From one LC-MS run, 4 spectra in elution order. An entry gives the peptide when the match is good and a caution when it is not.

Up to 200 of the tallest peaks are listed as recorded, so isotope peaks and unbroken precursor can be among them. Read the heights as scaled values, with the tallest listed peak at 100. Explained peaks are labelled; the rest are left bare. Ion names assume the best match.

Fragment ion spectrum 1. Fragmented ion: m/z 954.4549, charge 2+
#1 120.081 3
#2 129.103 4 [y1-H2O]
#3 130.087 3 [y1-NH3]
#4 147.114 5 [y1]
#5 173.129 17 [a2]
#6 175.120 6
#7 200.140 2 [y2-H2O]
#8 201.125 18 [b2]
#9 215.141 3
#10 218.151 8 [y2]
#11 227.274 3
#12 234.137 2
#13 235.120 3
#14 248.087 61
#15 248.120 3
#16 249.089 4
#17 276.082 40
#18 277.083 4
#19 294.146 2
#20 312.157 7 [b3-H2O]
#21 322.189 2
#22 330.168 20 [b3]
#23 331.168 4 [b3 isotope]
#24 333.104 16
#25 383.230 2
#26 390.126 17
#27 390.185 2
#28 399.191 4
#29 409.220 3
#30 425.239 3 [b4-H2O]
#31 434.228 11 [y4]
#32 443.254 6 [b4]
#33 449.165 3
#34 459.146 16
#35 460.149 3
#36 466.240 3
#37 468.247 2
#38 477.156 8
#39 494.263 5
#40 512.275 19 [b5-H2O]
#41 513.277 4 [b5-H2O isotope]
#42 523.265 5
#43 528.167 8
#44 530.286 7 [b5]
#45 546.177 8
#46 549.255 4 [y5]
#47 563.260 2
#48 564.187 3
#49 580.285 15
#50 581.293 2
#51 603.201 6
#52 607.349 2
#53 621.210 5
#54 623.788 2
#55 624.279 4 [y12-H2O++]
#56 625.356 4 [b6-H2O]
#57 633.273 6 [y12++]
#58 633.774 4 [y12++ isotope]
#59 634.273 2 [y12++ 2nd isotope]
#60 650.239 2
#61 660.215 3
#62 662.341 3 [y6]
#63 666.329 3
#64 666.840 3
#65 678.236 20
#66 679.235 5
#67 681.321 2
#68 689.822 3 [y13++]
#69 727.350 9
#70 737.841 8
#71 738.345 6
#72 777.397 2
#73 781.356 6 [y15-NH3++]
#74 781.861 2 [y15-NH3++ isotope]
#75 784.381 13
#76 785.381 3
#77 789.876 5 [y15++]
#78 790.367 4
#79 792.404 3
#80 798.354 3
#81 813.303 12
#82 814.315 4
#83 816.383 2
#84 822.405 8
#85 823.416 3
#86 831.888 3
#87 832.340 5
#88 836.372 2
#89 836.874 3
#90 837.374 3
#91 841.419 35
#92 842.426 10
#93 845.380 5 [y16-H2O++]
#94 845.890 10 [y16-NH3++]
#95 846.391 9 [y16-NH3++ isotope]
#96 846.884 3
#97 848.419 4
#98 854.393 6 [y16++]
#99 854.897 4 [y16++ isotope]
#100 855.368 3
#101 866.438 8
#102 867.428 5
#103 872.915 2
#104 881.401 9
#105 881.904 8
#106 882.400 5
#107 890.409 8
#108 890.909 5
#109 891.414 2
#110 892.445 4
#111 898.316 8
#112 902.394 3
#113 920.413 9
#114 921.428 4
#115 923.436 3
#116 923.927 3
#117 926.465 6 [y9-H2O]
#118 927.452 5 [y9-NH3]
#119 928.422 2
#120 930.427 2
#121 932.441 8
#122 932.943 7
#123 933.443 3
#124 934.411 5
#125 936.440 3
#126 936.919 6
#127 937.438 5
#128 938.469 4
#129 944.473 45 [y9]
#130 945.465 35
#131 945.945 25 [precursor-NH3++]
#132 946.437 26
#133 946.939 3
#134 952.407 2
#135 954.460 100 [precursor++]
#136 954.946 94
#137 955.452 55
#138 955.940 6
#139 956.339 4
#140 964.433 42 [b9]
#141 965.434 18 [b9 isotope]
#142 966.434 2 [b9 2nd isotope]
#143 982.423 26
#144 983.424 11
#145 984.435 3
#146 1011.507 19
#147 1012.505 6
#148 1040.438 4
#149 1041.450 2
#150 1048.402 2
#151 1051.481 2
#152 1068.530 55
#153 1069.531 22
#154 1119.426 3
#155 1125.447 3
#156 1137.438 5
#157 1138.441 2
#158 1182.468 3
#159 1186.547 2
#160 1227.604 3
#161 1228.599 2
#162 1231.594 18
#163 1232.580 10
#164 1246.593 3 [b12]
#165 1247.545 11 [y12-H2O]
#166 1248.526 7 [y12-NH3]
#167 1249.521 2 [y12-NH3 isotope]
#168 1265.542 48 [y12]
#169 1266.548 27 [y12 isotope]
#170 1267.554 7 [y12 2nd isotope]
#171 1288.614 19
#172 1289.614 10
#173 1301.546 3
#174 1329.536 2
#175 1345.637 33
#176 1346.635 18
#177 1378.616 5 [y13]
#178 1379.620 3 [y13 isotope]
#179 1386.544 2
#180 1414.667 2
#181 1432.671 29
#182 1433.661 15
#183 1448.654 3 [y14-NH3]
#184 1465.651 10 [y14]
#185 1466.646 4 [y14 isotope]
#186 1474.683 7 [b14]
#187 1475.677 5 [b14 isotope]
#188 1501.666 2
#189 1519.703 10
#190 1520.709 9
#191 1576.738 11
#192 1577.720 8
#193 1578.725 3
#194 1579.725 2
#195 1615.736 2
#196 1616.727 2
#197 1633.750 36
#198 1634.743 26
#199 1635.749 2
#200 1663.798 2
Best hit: TVELSIPADPANLDSEAK + a potassium ion in place of a proton (+37.956 Da) (site open)
Est. probability: 90%

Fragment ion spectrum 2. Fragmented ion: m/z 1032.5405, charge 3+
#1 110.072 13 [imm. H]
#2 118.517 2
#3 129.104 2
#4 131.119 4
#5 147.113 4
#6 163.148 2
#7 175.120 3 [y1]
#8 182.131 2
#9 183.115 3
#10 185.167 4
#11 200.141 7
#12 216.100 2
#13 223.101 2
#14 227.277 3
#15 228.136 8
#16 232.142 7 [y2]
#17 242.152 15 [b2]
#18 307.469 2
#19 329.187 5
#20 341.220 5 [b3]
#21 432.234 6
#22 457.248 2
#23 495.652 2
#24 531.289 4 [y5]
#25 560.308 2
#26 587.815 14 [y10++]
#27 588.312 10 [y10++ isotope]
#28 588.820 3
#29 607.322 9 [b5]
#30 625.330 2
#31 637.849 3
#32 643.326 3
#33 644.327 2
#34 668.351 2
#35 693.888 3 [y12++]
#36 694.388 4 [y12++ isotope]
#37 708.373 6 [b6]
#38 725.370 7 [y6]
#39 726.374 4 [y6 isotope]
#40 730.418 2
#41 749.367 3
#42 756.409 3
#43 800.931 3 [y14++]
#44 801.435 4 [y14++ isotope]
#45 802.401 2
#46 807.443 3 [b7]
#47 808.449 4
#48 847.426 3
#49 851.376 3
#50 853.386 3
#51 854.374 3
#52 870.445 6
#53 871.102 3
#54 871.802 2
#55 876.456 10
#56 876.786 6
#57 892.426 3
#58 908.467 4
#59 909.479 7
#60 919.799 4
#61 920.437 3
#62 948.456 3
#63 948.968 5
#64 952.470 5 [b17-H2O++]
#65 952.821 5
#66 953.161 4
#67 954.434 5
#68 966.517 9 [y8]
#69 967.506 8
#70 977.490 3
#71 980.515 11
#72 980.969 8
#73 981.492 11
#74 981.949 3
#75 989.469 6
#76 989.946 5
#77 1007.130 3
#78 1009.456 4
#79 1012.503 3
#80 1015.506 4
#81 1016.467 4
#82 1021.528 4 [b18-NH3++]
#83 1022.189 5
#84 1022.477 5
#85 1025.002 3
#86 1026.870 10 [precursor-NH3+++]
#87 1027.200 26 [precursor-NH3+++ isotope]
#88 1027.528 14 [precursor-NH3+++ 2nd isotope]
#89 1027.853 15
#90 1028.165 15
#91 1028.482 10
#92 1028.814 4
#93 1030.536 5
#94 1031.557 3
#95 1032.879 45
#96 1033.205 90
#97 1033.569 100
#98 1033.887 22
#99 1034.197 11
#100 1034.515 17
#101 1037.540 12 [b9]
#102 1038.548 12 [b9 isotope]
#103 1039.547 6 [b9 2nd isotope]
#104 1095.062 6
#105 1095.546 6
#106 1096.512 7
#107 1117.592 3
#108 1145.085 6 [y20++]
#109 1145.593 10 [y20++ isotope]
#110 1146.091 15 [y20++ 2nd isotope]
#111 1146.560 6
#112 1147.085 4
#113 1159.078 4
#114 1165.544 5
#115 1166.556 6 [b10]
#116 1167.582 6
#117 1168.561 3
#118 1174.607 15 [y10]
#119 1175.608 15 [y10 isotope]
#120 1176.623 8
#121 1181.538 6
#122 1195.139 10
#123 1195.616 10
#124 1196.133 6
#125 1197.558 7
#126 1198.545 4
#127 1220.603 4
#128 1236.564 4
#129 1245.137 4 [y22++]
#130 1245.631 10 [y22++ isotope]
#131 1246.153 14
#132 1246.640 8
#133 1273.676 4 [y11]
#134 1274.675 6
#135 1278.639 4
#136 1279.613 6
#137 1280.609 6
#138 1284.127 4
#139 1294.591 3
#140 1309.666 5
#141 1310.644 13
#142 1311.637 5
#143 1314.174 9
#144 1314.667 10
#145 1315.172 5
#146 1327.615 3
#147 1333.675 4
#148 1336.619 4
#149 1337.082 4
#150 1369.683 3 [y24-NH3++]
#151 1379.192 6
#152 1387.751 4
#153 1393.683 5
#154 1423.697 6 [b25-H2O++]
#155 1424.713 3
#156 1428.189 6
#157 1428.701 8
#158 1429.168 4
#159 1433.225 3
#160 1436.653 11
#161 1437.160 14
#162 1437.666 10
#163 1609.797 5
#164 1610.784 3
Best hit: LQVEHTVTEEITDVDLVHAQIH[+57.0215]VAEGR
Est. probability: 70%
Other possibilities: none of these 30%

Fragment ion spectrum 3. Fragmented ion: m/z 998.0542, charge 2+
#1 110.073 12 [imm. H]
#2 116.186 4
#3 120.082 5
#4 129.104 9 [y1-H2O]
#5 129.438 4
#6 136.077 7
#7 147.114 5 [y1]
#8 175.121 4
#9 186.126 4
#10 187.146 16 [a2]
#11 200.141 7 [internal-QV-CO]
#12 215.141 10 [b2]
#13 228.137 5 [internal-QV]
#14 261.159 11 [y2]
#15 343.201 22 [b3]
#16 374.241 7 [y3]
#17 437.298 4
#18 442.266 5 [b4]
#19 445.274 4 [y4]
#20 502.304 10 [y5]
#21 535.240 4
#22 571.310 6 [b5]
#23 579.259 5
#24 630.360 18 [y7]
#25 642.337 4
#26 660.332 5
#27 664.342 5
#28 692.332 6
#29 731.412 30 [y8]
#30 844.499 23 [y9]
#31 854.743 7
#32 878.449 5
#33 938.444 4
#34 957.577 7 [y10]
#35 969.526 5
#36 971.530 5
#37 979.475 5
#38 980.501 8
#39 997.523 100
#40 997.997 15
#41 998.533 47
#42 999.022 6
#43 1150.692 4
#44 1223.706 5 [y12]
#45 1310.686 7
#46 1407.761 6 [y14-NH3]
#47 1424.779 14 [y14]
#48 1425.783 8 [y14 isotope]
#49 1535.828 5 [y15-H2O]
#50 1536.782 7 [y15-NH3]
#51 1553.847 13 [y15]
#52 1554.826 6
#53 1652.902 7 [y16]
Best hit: TIQVENSH[+15.9949]LILTGAGALNK
Est. probability: 75%
Other possibilities: none of these 25%

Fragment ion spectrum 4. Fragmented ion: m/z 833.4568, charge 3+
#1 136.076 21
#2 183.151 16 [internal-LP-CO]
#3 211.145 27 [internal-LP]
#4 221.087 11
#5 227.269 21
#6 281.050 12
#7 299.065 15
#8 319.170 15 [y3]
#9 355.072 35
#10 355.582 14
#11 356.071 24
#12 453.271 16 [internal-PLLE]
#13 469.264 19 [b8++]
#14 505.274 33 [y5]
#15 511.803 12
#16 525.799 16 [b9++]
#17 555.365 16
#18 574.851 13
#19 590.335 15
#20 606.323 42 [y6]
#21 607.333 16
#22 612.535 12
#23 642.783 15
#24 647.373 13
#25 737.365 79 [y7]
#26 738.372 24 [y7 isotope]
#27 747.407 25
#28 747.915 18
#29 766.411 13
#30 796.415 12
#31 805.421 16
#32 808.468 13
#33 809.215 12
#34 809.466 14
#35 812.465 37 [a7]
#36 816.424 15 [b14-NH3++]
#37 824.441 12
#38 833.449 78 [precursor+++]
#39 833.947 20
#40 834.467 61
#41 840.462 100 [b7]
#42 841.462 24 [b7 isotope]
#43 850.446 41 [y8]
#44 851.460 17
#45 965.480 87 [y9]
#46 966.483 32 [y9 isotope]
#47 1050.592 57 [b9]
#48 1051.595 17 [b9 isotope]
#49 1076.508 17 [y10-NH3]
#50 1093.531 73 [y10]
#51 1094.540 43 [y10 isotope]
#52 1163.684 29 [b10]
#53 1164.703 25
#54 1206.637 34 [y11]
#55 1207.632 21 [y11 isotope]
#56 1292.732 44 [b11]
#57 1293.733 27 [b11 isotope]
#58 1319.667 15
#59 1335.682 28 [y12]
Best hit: TLRD[+57.0215]PSLPLLELQDIMTSVSGR
Est. probability: 30%
Other possibilities: [+57.0215]-TLRDPSLPLLELQDIMTSVSGR 30%; none of these 40%
These differ only in where the modification sits.

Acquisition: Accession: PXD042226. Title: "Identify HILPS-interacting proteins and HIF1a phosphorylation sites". Source species: Homo sapiens. The study investigates how the hypoxia-induced long non-coding RNA HILPS promotes cell survival under hypoxia. Proteins bound to biotinylated sense HILPS RNA were compared with an antisense RNA control by pull-down and mass spectrometry. In a separate experiment, in vitro kinase reactions of recombinant GST-HIF1a with active PLK1 (T210D) or kinase-dead PLK1 (K82R) were analysed to map HIF1a phosphorylation sites. Sample conditions: material: RNA pull-down eluate; treatment: bait: biotinylated antisense HILPS RNA (control). enzyme=trypsin. The measurements used Q Exactive as the mass spectrometer and HCD for fragmentation.